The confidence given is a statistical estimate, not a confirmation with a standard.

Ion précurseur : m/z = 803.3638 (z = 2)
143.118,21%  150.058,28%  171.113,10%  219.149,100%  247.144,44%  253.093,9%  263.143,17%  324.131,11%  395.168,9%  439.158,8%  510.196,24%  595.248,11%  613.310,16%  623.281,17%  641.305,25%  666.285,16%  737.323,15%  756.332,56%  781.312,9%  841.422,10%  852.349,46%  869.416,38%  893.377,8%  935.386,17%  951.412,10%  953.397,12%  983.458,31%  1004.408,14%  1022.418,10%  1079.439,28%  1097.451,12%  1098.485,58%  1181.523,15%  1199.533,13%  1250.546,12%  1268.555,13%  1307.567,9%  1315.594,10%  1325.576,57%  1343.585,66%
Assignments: [(143.118, "int. VA-CO"), (150.058, "y(1)"), (171.113, "int. VA"), (219.149, "a(2)"), (247.144, "b(2)"), (253.093, "int. HD"), (263.143, "y(2)"), (324.131, "int. DAH"), (395.168, "int. ADAH"), (439.158, "int. DAHD"), (613.310, "a(6)"), (641.305, "b(6)"), (756.332, "b(7)"), (841.422, "a(8)"), (869.416, "b(8)"), (983.458, "b(9)"), (1098.485, "b(10)"), (1181.523, "b(11)-H2O"), (1199.533, "b(11)"), (1268.555, "b(12)-H2O"), (1315.594, "a(13)"), (1325.576, "b(13)-H2O"), (1343.585, "b(13)")]
Ranking:
- FVADAHDLNDTSGIM (prob. 99%)
Modified residues: none | Elemental formula: C68H104N18O25S | Calculated mass: 1604.7141 Da | Mass error: -0.6 ppm | Explained intensity: 71% | Protein match: Cytochrome b-c1 complex subunit 1, mitochondrial (ucr-1, P98080) | Measured neutral mass: 1604.713 Da | Specificity: one end was not made by the enzyme

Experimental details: The sample analysed here came from Caenorhabditis elegans. Experimental condition: strain: syp-4::ha(ie29); gfp::cosa-1(meIs8); genotype: HA-tagged SYP-4, GFP-tagged COSA-1; material: meiotic nuclei from germline; time: young adult (48 hours after L1); medium: peptone-enriched nematode growth medium with E. coli OP50; treatment: bait: anti-HA antibody (SYP-4::HA); extract: anti-HA immunoprecipitation, in-gel digestion. The protein sample was treated with chymotrypsin for digestion.